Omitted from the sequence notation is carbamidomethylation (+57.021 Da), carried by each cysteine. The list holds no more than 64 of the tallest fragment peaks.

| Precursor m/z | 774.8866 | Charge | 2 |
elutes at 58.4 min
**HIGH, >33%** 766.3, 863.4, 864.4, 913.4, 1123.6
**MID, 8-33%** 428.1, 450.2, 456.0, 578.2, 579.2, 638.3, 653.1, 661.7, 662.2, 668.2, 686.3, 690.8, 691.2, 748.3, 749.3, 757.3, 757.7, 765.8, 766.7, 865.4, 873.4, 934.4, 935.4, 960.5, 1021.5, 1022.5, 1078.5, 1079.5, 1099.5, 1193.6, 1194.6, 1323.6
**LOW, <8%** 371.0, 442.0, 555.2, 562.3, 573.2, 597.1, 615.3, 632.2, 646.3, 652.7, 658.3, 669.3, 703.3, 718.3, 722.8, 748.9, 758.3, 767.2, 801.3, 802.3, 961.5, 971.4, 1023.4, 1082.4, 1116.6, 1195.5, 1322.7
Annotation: y(3) +FQR 450.2, y(4) +Q 578.2, y(5) +L 691.2, y(6) +G 748.3, y(7) +N(+0.98) 863.4, y(8) +A 934.4, y(9) +S 1021.5, y(10) +G 1078.5, y(11) +D 1193.6, y(12) +E 1322.7, y(12)++ 661.7, y(13)++ +L 718.3, b(6) 615.3, b(7) +A 686.3, b(8) +N(+0.98) 801.3, b(10) +GL 971.4, b(11) +Q 1099.5, b(7)-H2O 668.2, b(11)-NH3 1082.4, a(7) 658.3, prec-H2O++ 766.3, y(7) 13C 864.4, y(10) 13C 1079.5, y(11) 13C 1194.6
Leading candidate: LLEDGSAN(+0.98)GLQFQR
Match confidence: high, 99%
Molecular formula: C66H105N19O24; Matched intensity: 44%; Bonds covered: 11 of 13; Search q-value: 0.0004; Neutral mass: 1547.759 Da; Residues the ladder does not order: F12-R14

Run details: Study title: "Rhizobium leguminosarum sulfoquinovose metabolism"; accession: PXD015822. The sample derives from Rhizobium cf. leguminosarum. Sample details: material: whole cell lysate; treatment: sulfoquinovose. The enzyme used for digestion was trypsin. Acquired on LTQ Orbitrap Elite with CID. The fragment scans are low resolution (about ±0.5 m/z).